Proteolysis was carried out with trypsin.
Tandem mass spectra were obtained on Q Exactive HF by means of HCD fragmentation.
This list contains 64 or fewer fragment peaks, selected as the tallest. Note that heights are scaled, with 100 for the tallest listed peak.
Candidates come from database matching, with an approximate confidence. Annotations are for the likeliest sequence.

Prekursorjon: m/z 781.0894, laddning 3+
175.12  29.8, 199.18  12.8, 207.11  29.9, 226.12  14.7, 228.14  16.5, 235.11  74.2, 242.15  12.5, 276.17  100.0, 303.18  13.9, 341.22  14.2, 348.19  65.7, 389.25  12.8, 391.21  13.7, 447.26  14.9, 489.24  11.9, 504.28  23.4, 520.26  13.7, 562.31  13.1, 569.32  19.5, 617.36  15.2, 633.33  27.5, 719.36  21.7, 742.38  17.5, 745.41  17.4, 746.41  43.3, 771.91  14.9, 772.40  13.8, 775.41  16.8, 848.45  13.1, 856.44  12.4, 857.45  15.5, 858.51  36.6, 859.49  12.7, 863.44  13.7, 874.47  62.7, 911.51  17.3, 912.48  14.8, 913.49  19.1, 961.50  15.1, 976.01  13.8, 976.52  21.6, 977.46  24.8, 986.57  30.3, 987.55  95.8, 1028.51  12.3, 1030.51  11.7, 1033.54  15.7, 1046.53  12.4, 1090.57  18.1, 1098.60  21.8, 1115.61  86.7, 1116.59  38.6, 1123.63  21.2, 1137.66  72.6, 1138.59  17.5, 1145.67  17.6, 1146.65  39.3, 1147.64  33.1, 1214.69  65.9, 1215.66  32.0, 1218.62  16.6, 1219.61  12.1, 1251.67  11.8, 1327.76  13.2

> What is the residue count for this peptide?
Peptide length = 20 residues.

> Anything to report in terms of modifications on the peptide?
No, none to report.

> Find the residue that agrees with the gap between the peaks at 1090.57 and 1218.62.
A gap of 128.05 fits glutamine (Q), residue mass 128.06.

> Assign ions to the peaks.
mz,ion
175.12,y1+ +R
276.17,y2+ +T
504.28,y4+ +LD
617.36,y5+ +L
745.41,y6+ +Q
858.51,y7+ +L
986.57,y8+ +Q
1123.63,y9+ +H
562.31,y9++
1251.67,y10+ +Q
911.51,y15++
391.21,b4+
520.26,b5+ +E
848.45,b8+ +TLN
977.46,b9+ +E
489.24,b9++
1090.57,b10+ +I
1218.62,b11+ +Q
742.38,b13++ +HQ
976.01,b17++
1033.54,b18++ +D
775.41,prec-NH3+++
976.52,b17++ isotope

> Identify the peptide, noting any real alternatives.
PGVHETLNEIQHQLQLLDTR (very strong, 99%)

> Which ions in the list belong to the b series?
b4, b5, b8, b9, b10, b11, b13, b17 and b18.

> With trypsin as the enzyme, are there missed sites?
The peptide contains none.

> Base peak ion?
m/z 276.17: y2+, the last 2 residues (TR), charge 1+.

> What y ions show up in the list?
y1, y2, y4, y5, y6, y7, y8, y9, y10 and y15.